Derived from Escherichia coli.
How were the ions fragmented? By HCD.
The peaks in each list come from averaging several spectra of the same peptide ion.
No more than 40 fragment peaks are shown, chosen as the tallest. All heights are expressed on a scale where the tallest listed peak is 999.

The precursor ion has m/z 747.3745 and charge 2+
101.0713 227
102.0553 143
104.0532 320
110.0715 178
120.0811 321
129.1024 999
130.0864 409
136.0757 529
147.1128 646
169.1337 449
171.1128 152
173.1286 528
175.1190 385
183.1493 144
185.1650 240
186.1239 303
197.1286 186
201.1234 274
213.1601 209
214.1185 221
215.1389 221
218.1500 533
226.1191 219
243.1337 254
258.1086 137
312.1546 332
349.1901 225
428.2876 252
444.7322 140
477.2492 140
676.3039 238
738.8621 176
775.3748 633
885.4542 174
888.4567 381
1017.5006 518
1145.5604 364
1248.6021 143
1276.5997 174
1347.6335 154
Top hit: RDEGFAVLEQMAK
Assignment confidence: 99%
Chemical formula: C64H104N18O21S | Monoisotopic mass: 1492.7344 Da | Organism: Escherichia coli
Peak identities:
101.0713 227 Imm-Q
102.0553 143 Imm-E
104.0532 320 Imm-M
110.0715 178 unassigned
120.0811 321 Imm-F
129.1024 999 y1-H2O
130.0864 409 y1-NH3
136.0757 529 unassigned
147.1128 646 y1
169.1337 449 unassigned
171.1128 152 internal AV
173.1286 528 unassigned
175.1190 385 unassigned
183.1493 144 unassigned
185.1650 240 internal VL-CO
186.1239 303 unassigned
197.1286 186 unassigned
201.1234 274 y2-NH3
213.1601 209 internal VL
214.1185 221 unassigned
215.1389 221 internal LE-CO
218.1500 533 y2
226.1191 219 unassigned
243.1337 254 internal LE
258.1086 137 internal EQ
312.1546 332 unassigned
349.1901 225 y3
428.2876 252 unassigned
444.7322 140 b8²⁺
477.2492 140 y4
676.3039 238 b6
738.8621 176 parent-NH3²⁺
775.3748 633 b7
885.4542 174 unassigned
888.4567 381 b8
1017.5006 518 b9
1145.5604 364 b10
1248.6021 143 a11
1276.5997 174 b11
1347.6335 154 b12